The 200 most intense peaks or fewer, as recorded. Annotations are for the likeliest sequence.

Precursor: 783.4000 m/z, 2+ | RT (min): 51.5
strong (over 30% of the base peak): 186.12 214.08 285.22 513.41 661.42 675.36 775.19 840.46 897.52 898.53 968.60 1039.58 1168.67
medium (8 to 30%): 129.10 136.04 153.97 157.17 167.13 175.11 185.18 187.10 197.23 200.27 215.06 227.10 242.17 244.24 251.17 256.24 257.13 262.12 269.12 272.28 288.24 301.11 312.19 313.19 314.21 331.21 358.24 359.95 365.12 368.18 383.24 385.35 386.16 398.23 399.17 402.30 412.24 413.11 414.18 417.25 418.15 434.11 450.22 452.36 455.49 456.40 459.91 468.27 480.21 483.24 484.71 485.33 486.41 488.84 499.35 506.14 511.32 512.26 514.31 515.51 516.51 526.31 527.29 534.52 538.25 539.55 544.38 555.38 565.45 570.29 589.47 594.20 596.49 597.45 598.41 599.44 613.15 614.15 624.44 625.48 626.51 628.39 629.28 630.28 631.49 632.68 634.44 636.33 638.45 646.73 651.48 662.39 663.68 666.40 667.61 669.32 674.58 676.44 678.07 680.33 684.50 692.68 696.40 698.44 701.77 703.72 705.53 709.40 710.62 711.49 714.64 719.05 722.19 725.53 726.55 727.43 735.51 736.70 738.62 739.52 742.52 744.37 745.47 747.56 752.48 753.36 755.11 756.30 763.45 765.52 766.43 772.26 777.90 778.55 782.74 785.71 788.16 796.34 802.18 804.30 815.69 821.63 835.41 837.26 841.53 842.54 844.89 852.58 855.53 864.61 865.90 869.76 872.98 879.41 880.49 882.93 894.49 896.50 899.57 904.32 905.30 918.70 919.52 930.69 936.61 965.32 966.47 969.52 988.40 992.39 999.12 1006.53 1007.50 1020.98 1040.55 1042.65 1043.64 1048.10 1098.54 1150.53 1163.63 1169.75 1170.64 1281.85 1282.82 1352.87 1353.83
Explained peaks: 175.11 y1 +R, 272.28 y2 +P, 456.40 y4 +LA, 513.41 y5 +G, 628.39 y6 +D, 840.46 y8 +PD, 897.52 y9 +G, 968.60 y10 +A, 1039.58 y11 +A, 1168.67 y12 +E, 214.08 b2 +NV, 285.22 b3 +A, 398.23 b4 +I, 527.29 b5 +E, 598.41 b6 +A, 669.32 b7 +A, 157.17 y1-18, 709.40 b8-17, 186.12 a2, 499.35 a5, 399.17 b4+i, 514.31 y5+i, 841.53 y8+i, 898.53 y9+i, 969.52 y10+i, 1040.55 y11+i, 1169.75 y12+i
Top candidate: NVAIEAAGPDDGLAPR, 0.99
Mods: none | Error: +0.6 ppm | Bond coverage: 12 of 15 | Protein match: Uncharacterized protein (TGME49_223760, S8EX17) | Location: 681-696 | Taxon: Toxoplasma gondii | Neutral mass: 1564.785 Da

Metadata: Biological source: Toxoplasma gondii. Cleavage enzyme: trypsin. The mass spectrometer used for acquisition was Orbitrap Eclipse. Fragment m/z values are accurate only to about 0.5.